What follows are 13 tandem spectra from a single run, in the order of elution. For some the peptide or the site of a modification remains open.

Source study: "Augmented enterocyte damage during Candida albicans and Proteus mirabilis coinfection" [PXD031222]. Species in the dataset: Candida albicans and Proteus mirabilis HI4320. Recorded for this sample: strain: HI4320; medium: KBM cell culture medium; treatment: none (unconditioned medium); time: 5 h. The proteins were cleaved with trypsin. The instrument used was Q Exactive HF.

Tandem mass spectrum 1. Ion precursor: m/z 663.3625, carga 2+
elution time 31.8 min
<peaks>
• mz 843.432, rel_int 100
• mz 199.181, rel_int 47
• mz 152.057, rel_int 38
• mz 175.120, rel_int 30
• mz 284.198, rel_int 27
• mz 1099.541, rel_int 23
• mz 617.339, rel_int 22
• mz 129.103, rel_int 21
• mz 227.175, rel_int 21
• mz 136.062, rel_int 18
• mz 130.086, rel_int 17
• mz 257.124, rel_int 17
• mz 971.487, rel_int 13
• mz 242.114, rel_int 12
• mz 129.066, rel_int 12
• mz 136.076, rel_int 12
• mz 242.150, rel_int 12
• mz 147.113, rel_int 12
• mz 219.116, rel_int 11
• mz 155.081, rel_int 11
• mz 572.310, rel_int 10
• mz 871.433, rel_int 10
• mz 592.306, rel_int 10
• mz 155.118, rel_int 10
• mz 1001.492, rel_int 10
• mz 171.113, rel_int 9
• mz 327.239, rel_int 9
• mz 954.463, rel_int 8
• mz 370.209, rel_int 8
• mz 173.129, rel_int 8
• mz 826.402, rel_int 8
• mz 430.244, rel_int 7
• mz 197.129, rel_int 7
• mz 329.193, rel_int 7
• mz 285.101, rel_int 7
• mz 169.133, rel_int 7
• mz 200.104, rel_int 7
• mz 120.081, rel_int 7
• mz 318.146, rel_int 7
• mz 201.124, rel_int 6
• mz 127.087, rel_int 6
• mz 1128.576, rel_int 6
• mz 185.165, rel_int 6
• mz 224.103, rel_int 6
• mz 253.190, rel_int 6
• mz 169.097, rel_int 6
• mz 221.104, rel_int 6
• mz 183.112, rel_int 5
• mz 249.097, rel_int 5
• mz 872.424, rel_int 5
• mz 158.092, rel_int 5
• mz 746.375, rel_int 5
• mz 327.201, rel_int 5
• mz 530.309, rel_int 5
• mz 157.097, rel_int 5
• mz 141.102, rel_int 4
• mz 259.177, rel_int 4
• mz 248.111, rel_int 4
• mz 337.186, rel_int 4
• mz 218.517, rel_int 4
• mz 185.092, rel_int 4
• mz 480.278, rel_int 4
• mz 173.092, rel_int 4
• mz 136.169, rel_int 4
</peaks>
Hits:
* LLGAQPESQQVR (prob. 99%)
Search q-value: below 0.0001
Protein's organism: Proteus mirabilis
Fragment assignments: 129.066 (internal GA), 158.092 (y1-NH3), 171.113 (internal LG), 175.120 (y1), 199.181 (a2), 200.104 (internal AQ), 227.175 (b2), 242.150 (internal LGA), 257.124 (internal QQ), 284.198 (b3), 370.209 (internal LGAQ), 530.309 (y4), 617.339 (y5), 746.375 (y6), 826.402 (y7-NH3), 843.432 (y7), 954.463 (y8-NH3), 971.487 (y8), 1099.541 (y10)

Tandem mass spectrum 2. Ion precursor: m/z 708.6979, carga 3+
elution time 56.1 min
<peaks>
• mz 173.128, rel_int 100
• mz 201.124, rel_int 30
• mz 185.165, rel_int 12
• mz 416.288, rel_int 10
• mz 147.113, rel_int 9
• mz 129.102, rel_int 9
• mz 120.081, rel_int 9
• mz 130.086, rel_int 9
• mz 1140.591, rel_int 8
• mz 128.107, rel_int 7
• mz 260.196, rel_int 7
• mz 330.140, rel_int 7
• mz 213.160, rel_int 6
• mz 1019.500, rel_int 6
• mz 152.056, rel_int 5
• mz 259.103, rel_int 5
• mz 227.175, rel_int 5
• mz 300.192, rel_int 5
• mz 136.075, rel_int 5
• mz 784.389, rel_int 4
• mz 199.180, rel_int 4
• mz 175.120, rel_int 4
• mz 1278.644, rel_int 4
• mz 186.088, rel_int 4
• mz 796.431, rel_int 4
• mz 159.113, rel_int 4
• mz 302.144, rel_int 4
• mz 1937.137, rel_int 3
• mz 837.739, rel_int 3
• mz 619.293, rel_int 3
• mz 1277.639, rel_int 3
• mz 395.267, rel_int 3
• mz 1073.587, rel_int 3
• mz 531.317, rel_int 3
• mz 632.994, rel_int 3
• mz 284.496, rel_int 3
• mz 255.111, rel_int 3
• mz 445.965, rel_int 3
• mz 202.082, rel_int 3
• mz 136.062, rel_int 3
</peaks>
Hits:
* SIVGSNAFAHSSGIHQDGVLK (prob. 90%)
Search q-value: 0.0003
Protein's organism: Proteus mirabilis
Fragment assignments: 120.081 (imm. F), 129.102 (y1-H2O), 130.086 (y1-NH3), 147.113 (y1), 173.128 (a2), 185.165 (internal IV-CO), 186.088 (internal NA), 201.124 (b2), 202.082 (internal SN), 213.160 (internal IV), 259.103 (internal GSN), 260.196 (y2), 300.192 (b3), 330.140 (internal GSNA), 416.288 (y4), 531.317 (y5), 796.431 (y7), 1140.591 (y11), 1277.639 (y12), 1278.644 (y12 13C)

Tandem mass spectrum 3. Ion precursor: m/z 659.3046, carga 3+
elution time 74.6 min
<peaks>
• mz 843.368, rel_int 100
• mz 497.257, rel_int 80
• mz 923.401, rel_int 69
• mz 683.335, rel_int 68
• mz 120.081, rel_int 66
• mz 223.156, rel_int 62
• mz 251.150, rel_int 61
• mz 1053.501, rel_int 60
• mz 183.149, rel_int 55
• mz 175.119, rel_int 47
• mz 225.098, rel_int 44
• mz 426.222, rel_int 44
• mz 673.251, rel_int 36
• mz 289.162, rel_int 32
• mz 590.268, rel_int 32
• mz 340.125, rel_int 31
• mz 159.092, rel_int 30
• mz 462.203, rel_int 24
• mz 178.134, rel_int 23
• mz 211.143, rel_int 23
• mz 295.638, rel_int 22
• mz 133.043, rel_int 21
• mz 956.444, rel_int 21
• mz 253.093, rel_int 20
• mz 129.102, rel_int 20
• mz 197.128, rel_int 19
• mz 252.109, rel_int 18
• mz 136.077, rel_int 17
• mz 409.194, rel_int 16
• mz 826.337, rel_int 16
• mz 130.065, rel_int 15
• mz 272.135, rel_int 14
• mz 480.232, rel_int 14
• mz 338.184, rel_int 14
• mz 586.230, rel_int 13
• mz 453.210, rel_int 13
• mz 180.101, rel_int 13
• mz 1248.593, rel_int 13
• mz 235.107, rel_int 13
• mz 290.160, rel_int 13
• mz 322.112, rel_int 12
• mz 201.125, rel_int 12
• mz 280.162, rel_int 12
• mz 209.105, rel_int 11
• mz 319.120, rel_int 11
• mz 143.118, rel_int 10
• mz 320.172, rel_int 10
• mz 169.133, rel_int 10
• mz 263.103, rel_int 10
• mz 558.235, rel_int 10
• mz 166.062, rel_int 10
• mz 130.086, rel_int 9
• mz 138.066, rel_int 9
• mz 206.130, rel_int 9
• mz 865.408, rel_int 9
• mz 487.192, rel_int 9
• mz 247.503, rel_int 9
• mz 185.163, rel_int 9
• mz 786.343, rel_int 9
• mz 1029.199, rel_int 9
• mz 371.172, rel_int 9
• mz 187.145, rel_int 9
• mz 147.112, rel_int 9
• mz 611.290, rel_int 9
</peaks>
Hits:
* HLSHDFADPLC[Carbamidomethyl]WAHNR (prob. 99%)
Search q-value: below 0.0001
Protein's organism: Proteus mirabilis
Fragment assignments: 120.081 (imm. F), 133.043 (imm. C(cam)), 159.092 (imm. W), 175.119 (y1), 183.149 (internal PL-CO), 201.125 (internal LS), 209.105 (internal AH), 211.143 (internal PL), 223.156 (a2), 225.098 (internal SH), 235.107 (internal DF-CO), 251.150 (b2), 252.109 (internal HN), 253.093 (internal HD), 263.103 (internal DF), 272.135 (y2-NH3), 289.162 (y2), 295.638 (b5^2+), 320.172 (b3-H2O), 322.112 (internal SHD-H2O), 338.184 (b3), 340.125 (internal SHD), 371.172 (internal PLC[Carbamidomethyl]), 409.194 (y3-NH3), 426.222 (y3), 453.210 (internal LSHD), 462.203 (b8^2+), 480.232 (y4-NH3), 487.192 (internal SHDF), 497.257 (y4), 590.268 (b5), 683.335 (y5), 826.337 (y6-NH3), 843.368 (y6), 923.401 (b8), 956.444 (y7), 1053.501 (y8)

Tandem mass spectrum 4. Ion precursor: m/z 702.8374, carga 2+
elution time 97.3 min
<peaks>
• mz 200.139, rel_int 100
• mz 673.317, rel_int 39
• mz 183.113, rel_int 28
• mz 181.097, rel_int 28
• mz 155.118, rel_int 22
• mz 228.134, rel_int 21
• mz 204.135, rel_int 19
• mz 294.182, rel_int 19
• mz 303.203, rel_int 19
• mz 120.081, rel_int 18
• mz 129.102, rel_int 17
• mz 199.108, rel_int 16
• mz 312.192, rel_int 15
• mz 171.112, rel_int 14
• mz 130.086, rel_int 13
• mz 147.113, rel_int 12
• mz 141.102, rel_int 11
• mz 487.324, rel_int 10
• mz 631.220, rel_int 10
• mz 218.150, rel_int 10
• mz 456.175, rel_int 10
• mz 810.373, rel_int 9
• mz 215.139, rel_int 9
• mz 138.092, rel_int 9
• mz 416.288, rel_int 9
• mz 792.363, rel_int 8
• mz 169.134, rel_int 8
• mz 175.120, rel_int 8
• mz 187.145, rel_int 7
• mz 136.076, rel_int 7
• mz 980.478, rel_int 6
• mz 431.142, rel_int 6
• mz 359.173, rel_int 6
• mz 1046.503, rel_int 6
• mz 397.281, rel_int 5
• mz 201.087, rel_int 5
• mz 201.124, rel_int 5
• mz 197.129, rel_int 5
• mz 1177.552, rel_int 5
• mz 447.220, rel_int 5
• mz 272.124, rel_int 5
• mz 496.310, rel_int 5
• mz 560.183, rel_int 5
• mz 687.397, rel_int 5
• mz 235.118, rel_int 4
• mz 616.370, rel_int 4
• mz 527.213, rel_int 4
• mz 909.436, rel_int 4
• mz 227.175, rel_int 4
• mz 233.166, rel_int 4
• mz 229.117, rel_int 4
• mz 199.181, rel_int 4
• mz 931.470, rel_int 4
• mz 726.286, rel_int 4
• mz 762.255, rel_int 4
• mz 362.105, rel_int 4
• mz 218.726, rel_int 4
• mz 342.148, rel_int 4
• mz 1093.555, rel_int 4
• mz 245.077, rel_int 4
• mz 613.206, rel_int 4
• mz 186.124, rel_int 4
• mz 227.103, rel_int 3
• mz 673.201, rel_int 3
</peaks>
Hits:
* NLMDDEAEALVGK (prob. 99%)
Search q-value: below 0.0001
Fragment assignments: 129.102 (y1-H2O), 130.086 (y1-NH3), 147.113 (y1), 186.124 (y2-H2O), 200.139 (a2), 204.135 (y2), 228.134 (b2), 272.124 (internal AEA), 303.203 (y3), 342.148 (b3-NH3), 359.173 (b3), 416.288 (y4), 431.142 (internal DDEA), 487.324 (y5), 616.370 (y6), 687.397 (y7), 931.470 (y9), 1046.503 (y10), 1177.552 (y11)

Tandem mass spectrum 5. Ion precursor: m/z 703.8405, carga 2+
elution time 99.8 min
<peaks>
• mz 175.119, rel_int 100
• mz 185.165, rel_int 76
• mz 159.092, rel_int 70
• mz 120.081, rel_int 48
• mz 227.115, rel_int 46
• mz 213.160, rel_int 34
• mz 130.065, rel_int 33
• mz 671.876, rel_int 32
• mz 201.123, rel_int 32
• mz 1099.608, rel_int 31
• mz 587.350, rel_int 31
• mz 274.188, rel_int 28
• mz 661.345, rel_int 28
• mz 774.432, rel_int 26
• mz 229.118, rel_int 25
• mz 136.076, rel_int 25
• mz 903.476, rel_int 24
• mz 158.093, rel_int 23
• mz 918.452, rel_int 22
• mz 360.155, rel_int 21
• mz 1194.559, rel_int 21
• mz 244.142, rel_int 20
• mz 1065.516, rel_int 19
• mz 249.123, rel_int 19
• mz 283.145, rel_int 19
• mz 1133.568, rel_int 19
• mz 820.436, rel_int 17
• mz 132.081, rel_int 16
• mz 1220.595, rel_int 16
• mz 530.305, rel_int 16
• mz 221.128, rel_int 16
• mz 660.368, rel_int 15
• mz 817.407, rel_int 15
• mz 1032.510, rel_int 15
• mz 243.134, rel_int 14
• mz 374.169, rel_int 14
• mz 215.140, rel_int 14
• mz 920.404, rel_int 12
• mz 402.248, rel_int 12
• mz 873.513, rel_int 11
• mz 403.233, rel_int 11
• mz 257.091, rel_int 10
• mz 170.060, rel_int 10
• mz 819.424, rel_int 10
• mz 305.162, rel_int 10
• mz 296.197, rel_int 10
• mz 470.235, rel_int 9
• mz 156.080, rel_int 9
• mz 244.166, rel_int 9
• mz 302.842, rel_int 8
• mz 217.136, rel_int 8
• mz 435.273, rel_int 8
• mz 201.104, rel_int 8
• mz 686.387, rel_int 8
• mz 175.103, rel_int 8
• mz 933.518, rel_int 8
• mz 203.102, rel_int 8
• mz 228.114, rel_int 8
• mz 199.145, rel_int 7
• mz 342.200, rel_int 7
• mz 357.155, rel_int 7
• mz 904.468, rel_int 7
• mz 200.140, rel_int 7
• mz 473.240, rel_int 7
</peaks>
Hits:
* WSTEELMQQVR (prob. 99%)
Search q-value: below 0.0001
Protein's organism: Proteus mirabilis
Fragment assignments: 158.093 (y1-NH3), 159.092 (imm. W), 175.119 (y1), 274.188 (y2), 357.155 (b3-H2O), 402.248 (y3), 530.305 (y4), 661.345 (y5), 774.432 (y6), 903.476 (y7), 1032.510 (y8), 1133.568 (y9), 1220.595 (y10)
Probably co-isolated: VIEFTDDAIEVR/2 at m/z 703.86, with 213.160 (b2), 403.233 (y3), 587.350 (y5), 817.407 (y7), 918.452 (y8), 1194.559 (y10)

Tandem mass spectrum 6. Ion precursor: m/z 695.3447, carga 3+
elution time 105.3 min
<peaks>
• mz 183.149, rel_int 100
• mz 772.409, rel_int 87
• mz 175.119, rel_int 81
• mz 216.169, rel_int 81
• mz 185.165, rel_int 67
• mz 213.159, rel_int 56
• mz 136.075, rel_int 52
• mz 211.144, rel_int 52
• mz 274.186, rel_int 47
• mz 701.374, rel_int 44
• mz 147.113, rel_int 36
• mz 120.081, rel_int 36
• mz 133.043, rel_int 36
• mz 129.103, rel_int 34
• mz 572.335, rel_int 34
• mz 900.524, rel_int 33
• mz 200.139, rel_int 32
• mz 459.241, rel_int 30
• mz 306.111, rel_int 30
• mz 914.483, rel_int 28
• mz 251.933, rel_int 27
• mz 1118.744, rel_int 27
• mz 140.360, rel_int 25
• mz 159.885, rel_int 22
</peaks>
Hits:
* LPIGTENAC[Carbamidomethyl]ENIAEIHFR (prob. 90%)
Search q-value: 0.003
Protein's organism: Proteus mirabilis
Fragment assignments: 120.081 (imm. F), 133.043 (imm. C(cam)), 175.119 (y1), 183.149 (a2), 211.144 (b2), 459.241 (y3), 572.335 (y4), 701.374 (y5), 772.409 (y6)

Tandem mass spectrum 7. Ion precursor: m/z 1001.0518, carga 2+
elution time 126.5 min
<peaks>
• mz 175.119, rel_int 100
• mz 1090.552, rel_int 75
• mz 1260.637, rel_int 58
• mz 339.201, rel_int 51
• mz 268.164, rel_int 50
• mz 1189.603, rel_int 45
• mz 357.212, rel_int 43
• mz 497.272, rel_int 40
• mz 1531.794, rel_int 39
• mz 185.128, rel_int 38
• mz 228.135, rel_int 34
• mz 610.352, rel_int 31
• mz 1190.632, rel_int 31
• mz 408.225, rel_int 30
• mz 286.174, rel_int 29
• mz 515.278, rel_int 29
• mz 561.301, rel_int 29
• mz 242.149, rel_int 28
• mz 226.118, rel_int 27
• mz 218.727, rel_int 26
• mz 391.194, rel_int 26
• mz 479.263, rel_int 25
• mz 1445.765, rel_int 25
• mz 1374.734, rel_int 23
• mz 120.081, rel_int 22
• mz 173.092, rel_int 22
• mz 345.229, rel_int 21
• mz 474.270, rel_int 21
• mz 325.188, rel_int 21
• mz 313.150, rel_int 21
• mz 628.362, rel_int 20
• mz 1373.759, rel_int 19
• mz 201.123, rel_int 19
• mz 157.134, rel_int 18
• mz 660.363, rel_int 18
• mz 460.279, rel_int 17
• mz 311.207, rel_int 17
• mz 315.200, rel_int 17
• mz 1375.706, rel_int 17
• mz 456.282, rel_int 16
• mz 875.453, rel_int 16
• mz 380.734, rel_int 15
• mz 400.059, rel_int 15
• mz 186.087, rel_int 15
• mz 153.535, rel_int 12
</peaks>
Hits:
* LATAISALAVSQTNVGITDR (prob. 99%)
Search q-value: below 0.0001
Protein's organism: Proteus mirabilis
Fragment assignments: 157.134 (a2), 173.092 (internal AT), 175.119 (y1), 185.128 (b2), 201.123 (internal IS), 268.164 (b3-H2O), 286.174 (b3), 339.201 (b4-H2O), 357.212 (b4), 391.194 (y3), 561.301 (y5), 610.352 (b7-H2O), 628.362 (b7), 660.363 (y6), 875.453 (y8), 1090.552 (y10), 1189.603 (y11), 1260.637 (y12), 1373.759 (y13), 1531.794 (y15)

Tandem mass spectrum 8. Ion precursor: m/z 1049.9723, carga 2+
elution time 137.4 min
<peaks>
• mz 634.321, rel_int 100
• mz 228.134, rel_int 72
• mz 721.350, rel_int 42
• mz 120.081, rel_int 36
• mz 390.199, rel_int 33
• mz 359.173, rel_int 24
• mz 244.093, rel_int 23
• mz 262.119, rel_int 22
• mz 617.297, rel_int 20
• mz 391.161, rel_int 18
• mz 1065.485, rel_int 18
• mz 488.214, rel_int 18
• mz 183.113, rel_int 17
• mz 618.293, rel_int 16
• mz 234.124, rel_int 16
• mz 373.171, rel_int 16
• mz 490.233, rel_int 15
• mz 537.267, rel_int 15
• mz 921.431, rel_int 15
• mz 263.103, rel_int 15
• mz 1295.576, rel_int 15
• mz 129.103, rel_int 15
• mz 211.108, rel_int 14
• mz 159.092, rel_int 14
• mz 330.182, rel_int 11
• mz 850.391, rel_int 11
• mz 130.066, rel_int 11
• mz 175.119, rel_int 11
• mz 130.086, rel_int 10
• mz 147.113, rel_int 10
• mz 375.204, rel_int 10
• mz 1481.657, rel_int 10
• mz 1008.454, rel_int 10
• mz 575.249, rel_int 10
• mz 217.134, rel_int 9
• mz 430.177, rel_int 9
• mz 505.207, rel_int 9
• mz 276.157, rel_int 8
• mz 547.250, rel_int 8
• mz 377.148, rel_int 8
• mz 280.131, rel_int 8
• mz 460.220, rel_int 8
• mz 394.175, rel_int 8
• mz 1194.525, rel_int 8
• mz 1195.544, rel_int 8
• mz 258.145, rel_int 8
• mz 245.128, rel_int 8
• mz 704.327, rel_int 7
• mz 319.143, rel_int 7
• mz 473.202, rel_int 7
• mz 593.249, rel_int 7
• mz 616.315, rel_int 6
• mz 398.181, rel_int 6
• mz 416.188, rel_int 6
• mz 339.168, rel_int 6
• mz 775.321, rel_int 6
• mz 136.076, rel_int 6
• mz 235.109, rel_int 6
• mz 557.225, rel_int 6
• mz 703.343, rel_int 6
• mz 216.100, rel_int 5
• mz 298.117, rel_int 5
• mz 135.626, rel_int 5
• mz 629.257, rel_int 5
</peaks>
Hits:
* LNFDQWTEGSAESPFNEK (prob. 99%)
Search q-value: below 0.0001
Protein's organism: Proteus mirabilis
Fragment assignments: 120.081 (imm. F), 129.103 (y1-H2O), 130.086 (y1-NH3), 147.113 (y1), 159.092 (imm. W), 211.108 (b2-NH3), 216.100 (internal GSA), 217.134 (internal PF-CO), 228.134 (b2), 234.124 (internal NF-CO), 235.109 (internal FD-CO), 244.093 (internal DQ), 245.128 (internal PF), 258.145 (y2-H2O), 262.119 (internal NF), 263.103 (internal FD), 276.157 (y2), 359.173 (internal PFN), 373.171 (y3-NH3), 375.204 (b3), 377.148 (internal NFD), 390.199 (y3), 391.161 (internal FDQ), 473.202 (b4-NH3), 488.214 (internal PFNE), 490.233 (b4), 505.207 (internal NFDQ), 537.267 (y4), 616.315 (y5-H2O), 617.297 (y5-NH3), 618.293 (b5), 634.321 (y5), 703.343 (y6-H2O), 704.327 (y6-NH3), 721.350 (y6), 850.391 (y7), 921.431 (y8), 1065.485 (y10), 1194.525 (y11), 1295.576 (y12), 1481.657 (y13)

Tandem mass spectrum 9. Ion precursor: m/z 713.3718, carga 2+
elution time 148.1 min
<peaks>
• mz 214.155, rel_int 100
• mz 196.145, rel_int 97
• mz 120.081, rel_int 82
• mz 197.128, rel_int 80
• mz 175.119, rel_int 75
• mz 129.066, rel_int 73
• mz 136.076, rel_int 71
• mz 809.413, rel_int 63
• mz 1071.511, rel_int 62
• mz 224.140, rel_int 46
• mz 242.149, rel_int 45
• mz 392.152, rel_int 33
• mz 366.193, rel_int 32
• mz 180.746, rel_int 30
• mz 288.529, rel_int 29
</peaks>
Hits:
* QIIFDFSTLADR (prob. 90%)
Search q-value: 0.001
Protein's organism: Proteus mirabilis
Fragment assignments: 120.081 (imm. F), 175.119 (y1), 214.155 (a2), 224.140 (b2-H2O), 242.149 (b2), 809.413 (y7), 1071.511 (y9)

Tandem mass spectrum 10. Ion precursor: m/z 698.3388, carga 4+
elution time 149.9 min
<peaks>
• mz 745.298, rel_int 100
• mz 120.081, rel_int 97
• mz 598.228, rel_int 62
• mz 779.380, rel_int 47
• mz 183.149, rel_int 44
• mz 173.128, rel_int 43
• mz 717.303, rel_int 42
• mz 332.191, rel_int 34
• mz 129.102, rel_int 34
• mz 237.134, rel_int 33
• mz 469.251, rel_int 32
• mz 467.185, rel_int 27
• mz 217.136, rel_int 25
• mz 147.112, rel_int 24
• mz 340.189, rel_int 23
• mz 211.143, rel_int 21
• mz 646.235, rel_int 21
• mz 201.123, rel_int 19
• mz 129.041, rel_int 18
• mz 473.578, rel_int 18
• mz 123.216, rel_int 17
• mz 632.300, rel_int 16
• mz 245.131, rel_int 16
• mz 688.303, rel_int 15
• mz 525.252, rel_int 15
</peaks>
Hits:
* VHDDMFPLETVSALGYHVFYHGQK (prob. 90%)
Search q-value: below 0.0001
Protein's organism: Proteus mirabilis
Fragment assignments: 120.081 (imm. F), 129.102 (y1-H2O), 147.112 (y1), 173.128 (internal TV-CO), 183.149 (internal PL-CO), 201.123 (internal TV), 211.143 (internal PL), 237.134 (b2), 332.191 (y3), 467.185 (b4), 469.251 (y4), 598.228 (b5), 717.303 (a6), 745.298 (b6), 779.380 (y6)

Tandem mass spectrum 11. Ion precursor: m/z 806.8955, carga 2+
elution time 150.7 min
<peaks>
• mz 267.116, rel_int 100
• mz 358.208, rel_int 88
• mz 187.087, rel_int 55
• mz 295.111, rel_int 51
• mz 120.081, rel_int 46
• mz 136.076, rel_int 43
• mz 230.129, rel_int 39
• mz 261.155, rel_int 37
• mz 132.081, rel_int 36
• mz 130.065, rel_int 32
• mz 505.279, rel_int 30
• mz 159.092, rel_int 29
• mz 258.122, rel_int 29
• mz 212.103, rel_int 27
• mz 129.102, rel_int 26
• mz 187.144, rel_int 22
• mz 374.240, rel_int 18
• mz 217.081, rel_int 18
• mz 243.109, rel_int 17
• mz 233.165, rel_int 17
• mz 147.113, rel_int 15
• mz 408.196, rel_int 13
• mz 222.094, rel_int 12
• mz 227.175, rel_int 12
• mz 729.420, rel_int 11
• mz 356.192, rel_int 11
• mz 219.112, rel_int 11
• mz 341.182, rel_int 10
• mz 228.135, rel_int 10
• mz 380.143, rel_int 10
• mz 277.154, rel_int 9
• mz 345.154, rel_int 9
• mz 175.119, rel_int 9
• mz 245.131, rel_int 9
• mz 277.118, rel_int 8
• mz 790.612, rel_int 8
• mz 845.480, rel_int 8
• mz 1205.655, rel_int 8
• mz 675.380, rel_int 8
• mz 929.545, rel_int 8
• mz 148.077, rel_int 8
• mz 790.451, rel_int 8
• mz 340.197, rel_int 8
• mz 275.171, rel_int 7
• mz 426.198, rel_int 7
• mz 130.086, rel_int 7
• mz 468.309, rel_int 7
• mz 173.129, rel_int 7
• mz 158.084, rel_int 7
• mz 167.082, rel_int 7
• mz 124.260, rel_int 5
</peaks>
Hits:
* AWSEYMGLGLFPNK (prob. 99%)
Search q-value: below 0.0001
Protein's organism: Proteus mirabilis
Fragment assignments: 120.081 (imm. F), 129.102 (y1-H2O), 130.086 (y1-NH3), 136.076 (imm. Y), 147.113 (y1), 159.092 (imm. W), 228.135 (internal GLG), 230.129 (a2), 258.122 (b2), 261.155 (y2), 340.197 (y3-H2O), 341.182 (y3-NH3), 345.154 (b3), 358.208 (y3), 380.143 (internal SEY), 505.279 (y4), 675.380 (y6), 845.480 (y8)
Probably co-isolated: MYLFESLNQIVQK/2 at m/z 806.92, with 275.171 (y2), 295.111 (b2), 374.240 (y3), 408.196 (b3), 729.420 (y6), 1205.655 (y10)

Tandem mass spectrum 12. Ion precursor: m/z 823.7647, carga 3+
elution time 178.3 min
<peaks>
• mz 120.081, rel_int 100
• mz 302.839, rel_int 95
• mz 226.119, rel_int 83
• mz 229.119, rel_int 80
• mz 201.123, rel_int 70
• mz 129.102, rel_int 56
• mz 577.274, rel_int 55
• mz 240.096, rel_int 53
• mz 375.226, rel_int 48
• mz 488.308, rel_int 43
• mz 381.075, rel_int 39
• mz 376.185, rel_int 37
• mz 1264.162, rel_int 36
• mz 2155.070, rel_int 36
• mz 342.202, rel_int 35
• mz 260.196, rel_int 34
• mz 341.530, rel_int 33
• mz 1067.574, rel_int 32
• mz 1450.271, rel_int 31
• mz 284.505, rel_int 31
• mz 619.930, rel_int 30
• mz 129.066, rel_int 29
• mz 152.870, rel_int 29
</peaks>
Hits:
* FGPQFVTQLQQQGFDIFLDLK (prob. 90%)
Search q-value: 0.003
Protein's organism: Proteus mirabilis
Fragment assignments: 120.081 (imm. F), 129.102 (y1-H2O), 260.196 (y2), 342.202 (internal LDL), 375.226 (y3), 376.185 (internal FDI), 488.308 (y4), 577.274 (b5), 1067.574 (y9)

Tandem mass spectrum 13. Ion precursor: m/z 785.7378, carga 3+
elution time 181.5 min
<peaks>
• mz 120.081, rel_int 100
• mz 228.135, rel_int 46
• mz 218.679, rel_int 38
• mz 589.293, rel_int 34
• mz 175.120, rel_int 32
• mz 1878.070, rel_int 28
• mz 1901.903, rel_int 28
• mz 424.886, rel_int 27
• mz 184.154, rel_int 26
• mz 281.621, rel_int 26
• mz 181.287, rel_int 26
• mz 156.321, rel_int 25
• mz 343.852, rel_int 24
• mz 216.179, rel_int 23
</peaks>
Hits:
* LNLLNQLDNFSFSFIDLADR (prob. 60%)
* another sequence or form (prob. 40%)
Fragment assignments: 120.081 (imm. F), 175.120 (y1), 228.135 (b2), 589.293 (y5), 1901.903 (y16)